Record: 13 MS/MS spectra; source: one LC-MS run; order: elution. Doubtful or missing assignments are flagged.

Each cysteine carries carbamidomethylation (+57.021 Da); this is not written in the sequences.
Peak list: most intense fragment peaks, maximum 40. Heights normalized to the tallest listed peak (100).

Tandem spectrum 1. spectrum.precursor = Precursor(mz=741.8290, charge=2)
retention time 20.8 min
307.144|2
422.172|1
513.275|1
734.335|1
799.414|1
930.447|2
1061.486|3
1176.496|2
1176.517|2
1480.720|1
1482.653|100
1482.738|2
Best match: LRNQ(+0.98)TGAGMMDCK - low or LRN(+0.98)QTGAGMMDCK - very low
Protein's organism: Chryseobacterium nematophagum
Neutral mass: 1481.643 Da
Peaks accounted for (best match):
307.144,y2 +CK
422.172,y3 +D
513.275,b4
799.414,b8
930.447,b9 +M
1061.486,b10 +M
1176.517,b11 +D
1482.653,prec

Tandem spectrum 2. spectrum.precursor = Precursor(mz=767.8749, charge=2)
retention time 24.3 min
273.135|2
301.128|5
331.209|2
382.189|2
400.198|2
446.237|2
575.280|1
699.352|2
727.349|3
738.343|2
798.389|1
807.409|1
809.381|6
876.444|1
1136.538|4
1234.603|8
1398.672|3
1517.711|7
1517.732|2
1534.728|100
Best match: HYVNNVAYQN(+0.98)GVR - high
Chemical formula: C67H99N21O21
Calculated mass: 1533.7324 Da
Mass error: +1.8 ppm
Neutral mass: 1533.735 Da
Peaks accounted for:
331.209,y3 +GVR
446.237,y4 +N(+0.98)
1234.603,y11
699.352,y12²⁺ +Y
301.128,b2 +HY
400.198,b3 +V
727.349,b6 +NNV
798.389,b7 +A
382.189,b3-H2O
273.135,a2

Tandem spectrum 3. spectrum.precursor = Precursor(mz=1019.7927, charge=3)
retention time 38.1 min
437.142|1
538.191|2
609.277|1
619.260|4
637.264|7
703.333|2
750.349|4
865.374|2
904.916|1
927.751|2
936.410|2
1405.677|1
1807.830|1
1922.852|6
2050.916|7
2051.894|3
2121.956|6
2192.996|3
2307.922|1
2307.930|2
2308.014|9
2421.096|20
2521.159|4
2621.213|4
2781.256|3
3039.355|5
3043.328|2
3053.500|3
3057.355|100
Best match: FECTVIDAAQN(+0.98)GVMDSSSRPNADDSTLR - moderate
Neutral mass: 3056.356 Da
Peaks accounted for:
1405.677,y13
703.333,y13²⁺
1807.830,y17
1922.852,y18 +N(+0.98)
2050.916,y19 +Q
2121.956,y20 +A
2192.996,y21 +A
2308.014,y22 +D
2421.096,y23 +I
2621.213,y25 +TV
2781.256,y26 +C
927.751,y26³⁺
437.142,b3 +FEC
538.191,b4 +T
637.264,b5 +V
750.349,b6 +I
865.374,b7 +D
936.410,b8 +A
619.260,b5-H2O
2051.894,b19-H2O
3057.355,prec

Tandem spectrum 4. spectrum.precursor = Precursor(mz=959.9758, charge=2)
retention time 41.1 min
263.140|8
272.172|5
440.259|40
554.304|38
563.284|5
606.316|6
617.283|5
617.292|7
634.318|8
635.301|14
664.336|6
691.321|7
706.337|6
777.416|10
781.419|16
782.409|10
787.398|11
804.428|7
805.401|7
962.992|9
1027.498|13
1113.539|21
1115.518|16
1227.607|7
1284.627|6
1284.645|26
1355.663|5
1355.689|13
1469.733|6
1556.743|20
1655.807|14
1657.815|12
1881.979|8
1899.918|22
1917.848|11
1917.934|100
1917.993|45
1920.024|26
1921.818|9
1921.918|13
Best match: VYVSNAGLSNMN(+0.98)INPAPR with an M+1 precursor - high
Chemical formula: C82H132N24O27S
Calculated mass: 1916.9414 Da
Protein's organism: Chryseobacterium nematophagum
Neutral mass: 1917.937 Da (M+1 peak)
Peaks accounted for:
272.172,y2 +PR
440.259,y4 +PA
554.304,y5 +N
782.409,y7 +N(+0.98)I
1027.498,y9 +NM
1227.607,y11 +LS
1284.645,y12 +G
1355.663,y13 +A
1469.733,y14 +N
1556.743,y15 +S
1655.807,y16 +V
263.140,b2 +VY
563.284,b5 +VSN
634.318,b6 +A
804.428,b8 +GL
617.292,b6-NH3
787.398,b8-NH3

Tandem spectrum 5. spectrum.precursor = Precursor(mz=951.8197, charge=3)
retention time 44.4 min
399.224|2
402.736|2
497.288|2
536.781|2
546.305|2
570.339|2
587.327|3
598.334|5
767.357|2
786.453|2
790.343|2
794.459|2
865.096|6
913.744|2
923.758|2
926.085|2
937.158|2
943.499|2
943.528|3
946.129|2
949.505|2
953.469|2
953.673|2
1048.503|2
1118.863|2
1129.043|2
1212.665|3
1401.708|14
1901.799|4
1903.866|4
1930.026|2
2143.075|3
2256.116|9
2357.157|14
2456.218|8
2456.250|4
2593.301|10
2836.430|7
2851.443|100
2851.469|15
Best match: FIHVTPVNLSTNQ(+0.98)PTMQ(+0.98)GNIIHAYR - low or FIHVTPVN(+0.98)LSTNQPTMQ(+0.98)GNIIHAYR - very low or FIHVTPVNLSTN(+0.98)QPTMQ(+0.98)GNIIHAYR - very low
Neutral mass: 2852.437 Da
Peaks accounted for (best match):
943.499,y8
536.781,y9²⁺ +Q(+0.98)
1401.708,y12 +PTM
2256.116,y20
2357.157,y21 +T
2456.218,y22 +V
2593.301,y23 +H
865.096,y23³⁺
497.288,b4
598.334,b5 +T
794.459,b7 +PV
546.305,b10-NH3²⁺
570.339,a5
946.129,prec-NH3³⁺

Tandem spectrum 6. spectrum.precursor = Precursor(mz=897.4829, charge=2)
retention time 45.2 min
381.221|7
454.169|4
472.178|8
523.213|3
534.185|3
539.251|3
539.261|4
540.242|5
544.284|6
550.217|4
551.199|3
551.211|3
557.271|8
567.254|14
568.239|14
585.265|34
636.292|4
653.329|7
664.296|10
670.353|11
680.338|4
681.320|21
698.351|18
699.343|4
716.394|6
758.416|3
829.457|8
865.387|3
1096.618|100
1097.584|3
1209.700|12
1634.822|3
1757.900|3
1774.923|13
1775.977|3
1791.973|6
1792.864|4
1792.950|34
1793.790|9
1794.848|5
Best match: QNN(+0.98)NLIPGIATLYPHK - very low or Q(+0.98)NNNLIPGIATLYPHK - very low or QN(+0.98)NNLIPGIATLYPHK - very low or QNNN(+0.98)LIPGIATLYPHK - very low
Protein's organism: Chryseobacterium nematophagum
Neutral mass: 1792.951 Da
Peaks accounted for (best match):
381.221,y3 +PHK
544.284,y4 +Y
758.416,y6 +TL
829.457,y7 +A
1096.618,y10 +PGI
1209.700,y11 +I
472.178,b4
585.265,b5 +L
698.351,b6 +I
454.169,b4-H2O
567.254,b5-H2O
568.239,b5-NH3
680.338,b6-H2O
681.320,b6-NH3
557.271,a5
670.353,a6

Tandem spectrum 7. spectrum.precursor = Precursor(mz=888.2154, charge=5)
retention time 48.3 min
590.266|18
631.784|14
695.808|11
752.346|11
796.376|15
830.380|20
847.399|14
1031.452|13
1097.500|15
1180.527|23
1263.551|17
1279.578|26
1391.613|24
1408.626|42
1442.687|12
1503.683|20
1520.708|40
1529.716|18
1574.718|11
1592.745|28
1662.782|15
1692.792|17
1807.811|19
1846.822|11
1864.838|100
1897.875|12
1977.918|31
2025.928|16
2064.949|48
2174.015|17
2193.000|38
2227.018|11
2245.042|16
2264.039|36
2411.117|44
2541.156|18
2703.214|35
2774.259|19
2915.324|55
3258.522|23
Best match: RPNGYNQSNFTQ(+0.98)IAAAYEFAQSIGDYSTNSPNHHGTPPQR - moderate or RPNGYNQSNFTQIAAAYEFAQSIGDYSTNSPNHHGTPPQR with an M+1 precursor - very low
Neutral mass: 4436.041 Da
Peaks accounted for (best match):
1442.687,y13
1529.716,y14 +S
1692.792,y15 +Y
1807.811,y16 +D
1864.838,y17 +G
1977.918,y18 +I
2064.949,y19 +S
2193.000,y20 +Q
2264.039,y21 +A
2411.117,y22 +F
847.399,y23³⁺ +E
2703.214,y24 +Y
2774.259,y25 +A
830.380,b7
1031.452,b9 +SN
1279.578,b11 +FT
1408.626,b12 +Q(+0.98)
1592.745,b14 +IA
1897.875,b17 +AAY
2174.015,b19 +EF
2245.042,b20 +A
1846.822,y17-H2O
631.784,b11-NH3²⁺
1391.613,b12-NH3
695.808,b12-H2O²⁺
1503.683,b13-H2O
752.346,b13-H2O²⁺
1574.718,b14-H2O
2227.018,b20-H2O

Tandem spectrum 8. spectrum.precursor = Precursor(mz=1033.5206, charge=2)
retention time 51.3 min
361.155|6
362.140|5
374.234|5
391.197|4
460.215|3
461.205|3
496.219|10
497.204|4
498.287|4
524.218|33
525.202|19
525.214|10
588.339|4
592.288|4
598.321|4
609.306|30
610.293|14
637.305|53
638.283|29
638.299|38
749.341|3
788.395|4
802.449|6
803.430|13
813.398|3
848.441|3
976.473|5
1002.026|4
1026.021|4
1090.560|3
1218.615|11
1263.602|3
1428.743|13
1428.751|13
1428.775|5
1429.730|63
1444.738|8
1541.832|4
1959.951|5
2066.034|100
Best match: M(+15.99)VNYIPIEGMVSQN(+0.98)VLNK - low or M(+15.99)VNYIPIEGMVSQNVLN(+0.98)K - very low or M(+15.99)VNYIPIEGMVSQ(+0.98)NVLNK - very low
Neutral mass: 2065.027 Da
Peaks accounted for (best match):
374.234,y3 +LNK
588.339,y5 +N(+0.98)V
803.430,y7 +SQ
1090.560,y10 +GMV
610.293,y11²⁺ +E
1429.730,y13 +PI
361.155,b3 +M(+15.99)VN
524.218,b4 +Y
637.305,b5 +I
976.473,b8 +PIE
1263.602,b11 +GMV
609.306,a5
2066.034,prec
391.197,int(NYI)

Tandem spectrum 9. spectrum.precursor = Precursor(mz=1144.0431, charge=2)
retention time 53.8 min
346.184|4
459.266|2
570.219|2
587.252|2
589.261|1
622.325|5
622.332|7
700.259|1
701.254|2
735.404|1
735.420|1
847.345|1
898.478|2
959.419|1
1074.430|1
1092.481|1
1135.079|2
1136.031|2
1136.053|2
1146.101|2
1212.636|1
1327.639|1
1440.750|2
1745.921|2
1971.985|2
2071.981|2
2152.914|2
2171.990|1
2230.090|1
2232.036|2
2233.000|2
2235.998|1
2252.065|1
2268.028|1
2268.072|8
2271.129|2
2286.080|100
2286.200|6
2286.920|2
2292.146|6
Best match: NTN(+0.98)GQAMQIDNLSYIYLGNR with an M+1 precursor - moderate or NTN(+0.98)GQAMQ(+0.98)IDNLSYIYLGNR - very low
Protein's organism: Chryseobacterium nematophagum
Neutral mass: 2286.072 Da (M+1 peak)
Peaks accounted for (best match):
346.184,y3 +GNR
459.266,y4 +L
622.332,y5 +Y
735.420,y6 +I
898.478,y7 +Y
1212.636,y10 +NLS
1440.750,y12 +ID
959.419,b9
570.219,b6-NH3
701.254,b7-NH3
2286.080,prec

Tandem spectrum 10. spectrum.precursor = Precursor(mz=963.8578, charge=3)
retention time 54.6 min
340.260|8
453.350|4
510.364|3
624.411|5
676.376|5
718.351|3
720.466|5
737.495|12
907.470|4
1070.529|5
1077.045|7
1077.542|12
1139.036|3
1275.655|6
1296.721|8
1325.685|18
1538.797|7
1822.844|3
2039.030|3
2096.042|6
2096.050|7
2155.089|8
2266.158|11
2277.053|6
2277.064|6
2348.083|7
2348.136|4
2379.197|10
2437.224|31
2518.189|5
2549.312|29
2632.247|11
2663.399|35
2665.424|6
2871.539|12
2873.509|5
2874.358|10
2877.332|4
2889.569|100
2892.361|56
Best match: IIILGNLGGSNWINVPNN(+0.98)GRVEVGPTGK - moderate or IIILGNLGGSNWINVPN(+0.98)NGRVEVGPTGK - very low
Neutral mass: 2888.552 Da
Peaks accounted for (best match):
1325.685,y13
1538.797,y15 +NV
2039.030,y19
2096.050,y20 +G
1077.045,y21²⁺ +G
2266.158,y22 +L
2437.224,y24 +GN
1275.655,y25²⁺ +L
2663.399,y26 +I
340.260,b3 +III
453.350,b4 +L
510.364,b5 +G
624.411,b6 +N
737.495,b7 +L
720.466,b7-NH3
2889.569,prec
1077.542,y21²⁺ iso1

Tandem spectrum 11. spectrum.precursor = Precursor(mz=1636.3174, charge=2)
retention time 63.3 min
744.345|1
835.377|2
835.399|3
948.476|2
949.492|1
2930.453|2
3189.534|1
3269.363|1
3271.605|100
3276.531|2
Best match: GLGN(+0.98)GTAATPFIVTNEITDSYTVLPGDDYIR - low or GLGNGTAATPFIVTNEITDSYTVLPGDDYIR with an M+1 precursor - very low
Neutral mass: 3270.620 Da
Peaks accounted for (best match):
835.399,y7
948.476,y8 +L
744.345,b9
3271.605,prec

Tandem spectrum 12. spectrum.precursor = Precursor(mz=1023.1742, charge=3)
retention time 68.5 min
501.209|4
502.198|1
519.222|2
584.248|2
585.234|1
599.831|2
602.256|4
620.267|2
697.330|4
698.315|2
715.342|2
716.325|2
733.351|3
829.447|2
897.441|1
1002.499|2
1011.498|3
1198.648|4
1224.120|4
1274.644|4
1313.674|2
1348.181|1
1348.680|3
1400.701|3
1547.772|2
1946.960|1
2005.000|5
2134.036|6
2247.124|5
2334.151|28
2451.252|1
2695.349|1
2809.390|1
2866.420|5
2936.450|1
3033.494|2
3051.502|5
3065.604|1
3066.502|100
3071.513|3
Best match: EAGNFTISLEGTEGLFSN(+0.98)GQAIYLYDKK with an M+1 precursor - high
Chemical formula: C138H208N32O47
Calculated mass: 3065.4870 Da
Protein's organism: Chryseobacterium nematophagum
Neutral mass: 3066.501 Da (M+1 peak)
Peaks accounted for:
829.447,y6
1198.648,y10
599.831,y10²⁺
1313.674,y11 +N(+0.98)
1400.701,y12 +S
1547.772,y13 +F
2005.000,y18
2134.036,y19 +E
2247.124,y20 +L
2334.151,y21 +S
1224.120,y22²⁺ +I
1274.644,y23²⁺ +T
2695.349,y24 +F
1348.181,y24²⁺
2809.390,y25 +N
2866.420,y26 +G
519.222,b5
620.267,b6 +T
733.351,b7 +I
501.209,b5-H2O
502.198,b5-NH3
602.256,b6-H2O
715.342,b7-H2O
716.325,b7-NH3
3066.502,prec
1348.680,y24²⁺ iso1

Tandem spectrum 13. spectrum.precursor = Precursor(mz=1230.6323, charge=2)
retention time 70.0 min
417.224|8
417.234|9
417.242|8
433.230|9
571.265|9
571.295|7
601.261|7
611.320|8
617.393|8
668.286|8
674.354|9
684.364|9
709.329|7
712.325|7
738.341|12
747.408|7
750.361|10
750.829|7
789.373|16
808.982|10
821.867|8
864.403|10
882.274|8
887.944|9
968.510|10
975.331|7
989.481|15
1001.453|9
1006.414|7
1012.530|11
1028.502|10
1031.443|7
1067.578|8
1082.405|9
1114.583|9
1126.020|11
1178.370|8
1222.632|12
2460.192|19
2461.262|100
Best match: LN(+0.98)VNELINGNYLISLDLDNGQK - low or LNVN(+0.98)ELINGNYLISLDLDNGQK - low
Neutral mass: 2459.250 Da
Peaks accounted for (best match):
674.354,y6
789.373,y7 +D
989.481,y9 +SL
571.265,b5
684.364,b6 +L
968.510,b9 +ING

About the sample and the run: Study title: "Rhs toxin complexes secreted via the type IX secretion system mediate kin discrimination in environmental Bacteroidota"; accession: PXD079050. The sample was sourced from Chryseobacterium nematophagum. Sample details: material: culture supernatant (secreted proteins); genotype: wild type; time: overnight culture; extract: TCA precipitation. Digestion of the proteins employed trypsin. The experiment used timsTOF HT as its mass spectrometer.